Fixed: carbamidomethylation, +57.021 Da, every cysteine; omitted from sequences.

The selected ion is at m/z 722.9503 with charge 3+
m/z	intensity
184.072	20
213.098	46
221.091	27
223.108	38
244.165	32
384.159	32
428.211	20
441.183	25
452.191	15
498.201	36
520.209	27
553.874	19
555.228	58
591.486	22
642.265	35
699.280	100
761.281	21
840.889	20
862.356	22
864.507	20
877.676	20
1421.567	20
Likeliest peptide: GSYGSGGSSYGSGGGSYGSGGGGGGHG
Confidence in the match: good, 90%
PTMs: none | Chemical formula: C86H119N29O38 | Calculated monoisotopic mass: 2165.8271 Da | Error: +0.9 ppm | Intensity explained: 56% | Cleavages seen: 8 of 26 | From protein: Keratin, type II cytoskeletal 1 (KRT1, P04264) | Residues: 550-576 | Organism: Homo sapiens | Measured neutral mass: 2165.829 Da | Peptide ends: one end was not made by the enzyme
Peak labels:
  213.098 y2
  221.091 y6²⁺
  384.159 y5
  441.183 y6
  498.201 y7
  555.228 y8
  642.265 y9
  699.280 y10
  862.356 y11

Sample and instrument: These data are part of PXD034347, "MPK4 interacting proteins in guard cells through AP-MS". In terms of species, the sample is from Arabidopsis thaliana. The study identifies proteins that associate with MPK4 in Arabidopsis guard cells by anti-FLAG affinity purification followed by mass spectrometry. A bait-line immunoprecipitate is compared with a wild-type control immunoprecipitate from guard-cell-enriched epidermal peels. Candidate interactors were then tested by yeast two-hybrid. 500 epidermal peels ground in buffer; anti-FLAG bead immunoprecipitation with 3xFLAG peptide elution; SDS-PAGE, in-gel trypsin digestion, ZipTip desalting; nanoLC C18 (180 min gradient) on Q Exactive Plus, DDA top10 HCD. The sample: treatment: bait: anti-FLAG immunoprecipitation; extract: anti-FLAG immunoprecipitate. Proteolysis was carried out with trypsin. Method used for fragmentation: HCD.